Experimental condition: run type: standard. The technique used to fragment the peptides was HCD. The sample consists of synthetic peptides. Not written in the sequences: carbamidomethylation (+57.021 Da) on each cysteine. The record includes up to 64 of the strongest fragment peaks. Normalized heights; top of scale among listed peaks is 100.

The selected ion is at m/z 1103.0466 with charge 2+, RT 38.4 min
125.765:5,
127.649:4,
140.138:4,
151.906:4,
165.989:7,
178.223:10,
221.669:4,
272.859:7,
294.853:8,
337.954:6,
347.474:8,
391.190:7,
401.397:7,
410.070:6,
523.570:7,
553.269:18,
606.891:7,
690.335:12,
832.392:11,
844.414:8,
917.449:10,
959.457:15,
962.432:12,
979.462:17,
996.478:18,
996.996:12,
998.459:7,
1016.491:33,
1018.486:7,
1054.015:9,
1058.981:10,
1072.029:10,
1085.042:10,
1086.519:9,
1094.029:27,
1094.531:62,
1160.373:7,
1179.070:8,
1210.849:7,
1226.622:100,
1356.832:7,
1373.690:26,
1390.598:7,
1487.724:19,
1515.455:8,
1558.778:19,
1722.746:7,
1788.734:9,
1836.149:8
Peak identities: 553.269: y5 | 690.335: y6 +H | 959.457: y9 +PAT | 1016.491: y10 +G | 1226.622: y12 +PL | 1373.690: y13 +F | 1487.724: y14 +N | 1558.778: y15 +A | 917.449: y17++ +FQ | 996.478: y19++ +GT | 832.392: b8 | 979.462: b9 +F | 844.414: y8-H2O | 962.432: b9-NH3 | 1094.029: p-H2O++ | 1094.531: p-NH3++
Call: VNGTFQANFPLGPATHGGTYR
Probability correct: 99%
Also possible: none
Formula: C99H145N29O29
Precursor mass error: +1.1 ppm
Neutral mass: 2204.079 Da
Order not shown by the fragments: V1-N2, G3-T4, F5-Q6, P10-L11, P13-T15, G17-R21